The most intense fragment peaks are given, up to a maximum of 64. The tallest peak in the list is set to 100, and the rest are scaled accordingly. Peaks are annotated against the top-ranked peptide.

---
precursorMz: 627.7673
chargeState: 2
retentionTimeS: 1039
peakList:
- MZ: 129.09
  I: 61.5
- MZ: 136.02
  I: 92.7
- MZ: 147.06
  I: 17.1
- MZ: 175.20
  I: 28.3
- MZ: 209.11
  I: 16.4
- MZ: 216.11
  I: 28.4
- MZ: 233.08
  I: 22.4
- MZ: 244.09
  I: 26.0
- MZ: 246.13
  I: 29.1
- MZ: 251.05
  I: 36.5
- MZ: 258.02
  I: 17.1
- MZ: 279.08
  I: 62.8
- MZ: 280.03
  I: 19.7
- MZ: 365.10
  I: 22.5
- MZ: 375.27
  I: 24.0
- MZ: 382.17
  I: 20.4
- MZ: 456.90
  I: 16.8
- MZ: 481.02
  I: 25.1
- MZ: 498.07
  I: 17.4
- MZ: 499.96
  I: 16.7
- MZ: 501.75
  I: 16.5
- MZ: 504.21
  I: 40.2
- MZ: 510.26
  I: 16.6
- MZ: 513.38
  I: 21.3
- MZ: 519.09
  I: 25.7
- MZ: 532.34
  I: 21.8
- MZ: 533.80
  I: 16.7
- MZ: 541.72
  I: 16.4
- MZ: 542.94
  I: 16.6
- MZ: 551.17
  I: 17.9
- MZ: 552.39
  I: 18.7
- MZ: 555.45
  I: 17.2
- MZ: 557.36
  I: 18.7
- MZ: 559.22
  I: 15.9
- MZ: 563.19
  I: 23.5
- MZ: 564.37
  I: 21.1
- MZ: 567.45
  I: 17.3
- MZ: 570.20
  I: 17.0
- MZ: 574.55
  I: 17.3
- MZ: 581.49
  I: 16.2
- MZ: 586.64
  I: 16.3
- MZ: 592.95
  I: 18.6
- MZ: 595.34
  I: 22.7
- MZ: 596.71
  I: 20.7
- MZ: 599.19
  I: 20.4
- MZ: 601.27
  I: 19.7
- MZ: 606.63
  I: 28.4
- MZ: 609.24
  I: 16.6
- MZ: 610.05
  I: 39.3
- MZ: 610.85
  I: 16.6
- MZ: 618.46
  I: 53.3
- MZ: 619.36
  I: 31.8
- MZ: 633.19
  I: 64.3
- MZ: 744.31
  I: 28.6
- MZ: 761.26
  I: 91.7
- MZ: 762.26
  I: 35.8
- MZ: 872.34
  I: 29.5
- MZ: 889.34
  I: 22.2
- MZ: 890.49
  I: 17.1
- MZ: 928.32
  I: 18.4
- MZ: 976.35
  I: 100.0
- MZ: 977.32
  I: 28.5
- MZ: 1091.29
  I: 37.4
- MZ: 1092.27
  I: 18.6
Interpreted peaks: 175.20 (y1) | 246.13 (y2) | 375.27 (y3) | 504.21 (y4) | 633.19 (y5) | 761.26 (y6) | 889.34 (y7) | 976.35 (y8) | 1091.29 (y9) | 279.08 (b2) | 744.31 (y6-17) | 872.34 (y7-17) | 251.05 (a2) | 618.46 (prec-18^2) | 762.26 (y6+i) | 977.32 (y8+i) | 1092.27 (y9+i)
Peptide call: YDSQQEEEAR [99%]
PTMs: none
Formula: C50H75N15O23
Calculated monoisotopic mass: 1253.5160 Da
Error: +3.2 ppm
Bonds covered: 9 of 9
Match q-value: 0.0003
Observed mass: 1253.520 Da

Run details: The sample was taken from Exaiptasia diaphana. Sample conditions: material: host tissue fraction (symbionts removed). The proteins had been digested by trypsin. The instrument was Orbitrap Fusion Lumos, and the fragmentation method was HCD. Low-resolution MS/MS; allow 0.5 m/z on fragment masses.